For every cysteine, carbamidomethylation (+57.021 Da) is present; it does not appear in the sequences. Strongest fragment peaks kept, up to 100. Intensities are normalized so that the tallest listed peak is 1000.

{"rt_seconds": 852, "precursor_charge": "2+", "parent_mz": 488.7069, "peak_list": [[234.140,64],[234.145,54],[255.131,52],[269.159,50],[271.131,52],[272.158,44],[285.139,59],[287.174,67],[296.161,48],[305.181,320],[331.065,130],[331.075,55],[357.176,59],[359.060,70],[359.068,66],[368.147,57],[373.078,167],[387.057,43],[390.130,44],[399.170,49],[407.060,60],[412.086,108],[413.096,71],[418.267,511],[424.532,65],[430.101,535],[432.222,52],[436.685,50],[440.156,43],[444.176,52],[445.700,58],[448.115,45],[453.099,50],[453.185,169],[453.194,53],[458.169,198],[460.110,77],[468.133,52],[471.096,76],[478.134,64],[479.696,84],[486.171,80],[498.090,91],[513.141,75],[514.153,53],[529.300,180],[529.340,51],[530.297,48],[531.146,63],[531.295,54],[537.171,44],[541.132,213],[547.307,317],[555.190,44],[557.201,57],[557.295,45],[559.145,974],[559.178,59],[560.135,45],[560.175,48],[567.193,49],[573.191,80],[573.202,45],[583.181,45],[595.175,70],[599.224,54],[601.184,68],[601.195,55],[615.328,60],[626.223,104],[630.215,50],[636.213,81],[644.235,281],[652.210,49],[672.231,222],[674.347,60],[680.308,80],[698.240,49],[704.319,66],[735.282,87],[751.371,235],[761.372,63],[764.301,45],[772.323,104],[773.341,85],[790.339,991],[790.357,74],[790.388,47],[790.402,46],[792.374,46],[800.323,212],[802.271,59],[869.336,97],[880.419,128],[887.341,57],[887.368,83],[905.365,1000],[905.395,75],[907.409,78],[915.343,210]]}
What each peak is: 234.145 y2, 305.181 y3, 418.267 y4, 547.307 y5, 790.339 y6, 905.365 y7, 453.185 y7^2+, 430.101 b3, 559.145 b4, 672.231 b5, 287.174 y3-18, 529.300 y5-18, 772.323 y6-18, 444.176 y7-18^2+, 412.086 b3-18, 541.132 b4-18, 531.146 a4, 644.235 a5, 479.696 p-18^2+, 272.158 internal IAS, 373.078 internal Y[+79.9663]E, 557.201 internal Y[+79.9663]EIA, 601.195 internal DY[+79.9663]EI
Peptide call: ADY[+79.9663]EIASK (prob. 99%)
Elemental formula: C39H62N9O18P
Theoretical neutral mass: 975.3950 Da
Share of listed intensity explained: 55%
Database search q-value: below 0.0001
Order not shown by the fragments: S7-K8

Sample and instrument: The sample under study is from Homo sapiens. Sample conditions: strain: HEK293T; material: cell lysate; extract: TiO2 phosphopeptide enrichment. Cleavage enzyme: trypsin.